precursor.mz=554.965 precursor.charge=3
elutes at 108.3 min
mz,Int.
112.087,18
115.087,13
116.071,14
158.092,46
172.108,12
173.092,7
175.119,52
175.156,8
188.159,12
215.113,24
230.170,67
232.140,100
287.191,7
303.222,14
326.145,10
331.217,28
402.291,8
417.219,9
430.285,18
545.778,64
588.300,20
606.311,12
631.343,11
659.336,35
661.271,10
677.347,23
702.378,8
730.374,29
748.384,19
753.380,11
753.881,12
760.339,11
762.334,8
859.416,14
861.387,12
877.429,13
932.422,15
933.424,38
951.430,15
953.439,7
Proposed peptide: (tmt)-AAGK(tmt)DESEAGGGR (probable, 90%)
Elemental formula: C62[13C]8H117N19[15N]2O25 | Monoisotopic mass: 1661.8739 Da | Intensity explained: 38% | Bonds covered: 4 of 12 | Taxon: Chlamydomonas reinhardtii
Fragment ions: R-NH3 immonium 112.087; y1-NH3 158.092; y1 175.119; y2-NH3 215.113; whole tag 230.170; y2 232.140; y5 417.219; y8 762.334

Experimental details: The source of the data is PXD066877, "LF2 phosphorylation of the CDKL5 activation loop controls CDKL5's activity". Source species: Chlamydomonas reinhardtii. Experimental condition: method: TMT 6-plex, Q Exactive Plus. Digestion protease: trypsin. Fragmentation technique: HCD.